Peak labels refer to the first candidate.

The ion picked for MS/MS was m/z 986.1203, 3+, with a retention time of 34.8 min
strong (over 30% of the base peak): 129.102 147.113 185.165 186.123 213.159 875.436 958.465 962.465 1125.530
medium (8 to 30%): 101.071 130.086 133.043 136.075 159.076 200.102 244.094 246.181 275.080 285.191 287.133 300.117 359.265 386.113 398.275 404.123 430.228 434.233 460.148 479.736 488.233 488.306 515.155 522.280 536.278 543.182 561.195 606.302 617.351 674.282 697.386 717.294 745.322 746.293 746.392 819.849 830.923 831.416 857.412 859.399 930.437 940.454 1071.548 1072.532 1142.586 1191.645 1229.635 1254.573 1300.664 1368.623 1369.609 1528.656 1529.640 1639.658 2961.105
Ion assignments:
ion	m/z
y1+	147.11
y2+	246.18
y3+	359.27
y4+	488.31
y5+	617.35
y6+	746.39
y7+	875.44
y8+	962.47
y9+	1125.53
y10+	1254.57
y11+	1368.62
y12+	1528.66
b2+	213.16
b4+	398.28
b7+	697.39
b8+	857.41
b9+	958.47
b9++	479.74
b10+	1071.55
b10++	536.28
b11+	1142.59
b13+	1300.66
y1-H2O+	129.10
y1-NH3+	130.09
y13-H2O++	819.85
b9-H2O+	940.45
b12-H2O++	606.30
a2+	185.17
int(AS)	159.08
int(GK)	186.12
int(AQ)	200.10
int(NE)	244.09
int(C(+57.02)N)	275.08
int(VGK)	285.19
int(SAQ)	287.13
int(PSD)	300.12
int(C(+57.02)NE-H2O)	386.11
int(C(+57.02)NE)	404.12
int(PSDC(+57.02))	460.15
int(PSDC(+57.02)T)	561.20
int(PSDC(+57.02)TL)	674.28
imm(Q)	101.07
imm(C(cam))	133.04
imm(Y)	136.08
First choice: LVGKPSDC(+57.02)TLASAQC(+57.02)NEYSEEEELVK [very strong]
Calculated monoisotopic mass: 2955.3478 Da
Precursor mass error: -2.9 ppm
Intensity explained: 80%
Backbone bonds with an ion: 20 of 25
Protein: ATP-dependent RNA helicase DHX30 (DHX30, Q7L2E3)
Protein positions: 991-1016
Taxon: Homo sapiens
Order not fixed by the main ion series: L1-V2, G3-K4, P5-D7, S12-A13

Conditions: The sample was sourced from Homo sapiens. Sample conditions: run type: fraction series; strain: HCCLM3; material: cells; health: hepatocellular carcinoma; method: Q Exactive, data-dependent LC-MS/MS. The fragmentation method was HCD.